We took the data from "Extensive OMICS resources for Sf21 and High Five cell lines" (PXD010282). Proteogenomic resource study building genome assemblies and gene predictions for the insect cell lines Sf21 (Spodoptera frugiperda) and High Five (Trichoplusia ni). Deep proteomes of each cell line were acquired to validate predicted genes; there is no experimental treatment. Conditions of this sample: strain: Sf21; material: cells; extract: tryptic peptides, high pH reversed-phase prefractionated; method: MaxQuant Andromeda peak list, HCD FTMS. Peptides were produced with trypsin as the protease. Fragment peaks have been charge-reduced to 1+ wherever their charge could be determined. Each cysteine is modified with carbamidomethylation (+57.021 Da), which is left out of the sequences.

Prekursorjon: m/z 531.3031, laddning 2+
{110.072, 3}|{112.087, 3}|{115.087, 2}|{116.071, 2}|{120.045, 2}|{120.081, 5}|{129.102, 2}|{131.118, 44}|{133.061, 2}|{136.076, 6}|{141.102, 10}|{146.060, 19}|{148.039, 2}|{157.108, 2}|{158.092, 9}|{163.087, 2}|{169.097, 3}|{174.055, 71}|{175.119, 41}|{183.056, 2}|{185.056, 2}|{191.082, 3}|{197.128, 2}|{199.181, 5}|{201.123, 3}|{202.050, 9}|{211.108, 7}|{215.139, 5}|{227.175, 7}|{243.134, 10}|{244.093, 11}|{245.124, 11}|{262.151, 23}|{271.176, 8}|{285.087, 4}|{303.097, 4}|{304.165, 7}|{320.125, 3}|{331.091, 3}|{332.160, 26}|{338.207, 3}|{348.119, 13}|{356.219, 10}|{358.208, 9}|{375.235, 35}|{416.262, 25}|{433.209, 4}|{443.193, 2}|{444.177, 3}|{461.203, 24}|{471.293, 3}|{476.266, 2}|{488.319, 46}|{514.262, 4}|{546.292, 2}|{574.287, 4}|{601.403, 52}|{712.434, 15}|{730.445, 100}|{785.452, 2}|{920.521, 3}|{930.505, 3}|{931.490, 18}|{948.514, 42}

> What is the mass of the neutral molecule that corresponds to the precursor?
It comes to 1060.592 Da, via (m/z − 1.00728) × 2.

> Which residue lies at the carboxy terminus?
R (arginine).

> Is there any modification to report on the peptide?
Yes, this peptide has dioxidation on W2.

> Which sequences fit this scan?
LW(diox)ELLLSR, highly likely

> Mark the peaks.
imm(R-NH3) 112.09 | y1-H2O+ 157.11 | y1-NH3+ 158.09 | y1+ 175.12 | internal-LL-CO 199.18 | internal-LS 201.12 | internal-EL-CO 215.14 | internal-LL 227.18 | internal-EL 243.13 | y2-NH3+ 245.12 | y2+ 262.15 | a2+ 304.17 | internal-W(diox)E-CO 320.13 | b2+ 332.16 | internal-ELL-H2O 338.21 | internal-W(diox)E 348.12 | internal-ELL 356.22 | y3-NH3+ 358.21 | y3+ 375.24 | a3+ 433.21 | b3-H2O+ 443.19 | b3+ 461.20 | y4-NH3+ 471.29 | y4+ 488.32 | a4+ 546.29 | b4+ 574.29 | y5+ 601.40 | y6-H2O+ 712.43 | y6+ 730.45 | y7-H2O+ 930.51 | y7-NH3+ 931.49 | y7+ 948.51

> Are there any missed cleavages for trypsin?
Missed cleavages: none.

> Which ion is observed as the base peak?
m/z 730.445 = y6+; the last 6 residues (ELLLSR), charge 1+.